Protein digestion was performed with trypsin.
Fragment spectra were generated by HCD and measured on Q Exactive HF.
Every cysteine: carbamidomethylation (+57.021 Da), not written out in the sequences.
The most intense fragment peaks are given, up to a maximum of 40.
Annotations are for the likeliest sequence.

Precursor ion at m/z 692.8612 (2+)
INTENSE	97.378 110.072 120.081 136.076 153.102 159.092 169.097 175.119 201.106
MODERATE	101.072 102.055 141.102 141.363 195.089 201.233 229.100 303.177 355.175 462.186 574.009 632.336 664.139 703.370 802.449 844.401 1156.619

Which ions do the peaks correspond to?
175.119 y1
303.177 y2
632.336 y5
703.370 y6
802.449 y7
1156.619 y10
229.100 b2
201.106 a2
355.175 int(PAW)
101.072 imm. Q
102.055 imm. E
159.092 imm. W

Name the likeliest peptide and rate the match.
PMPAWVASLEQR
Posterior probability: 0.99

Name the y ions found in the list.
y1, y2, y5, y6, y7 and y10.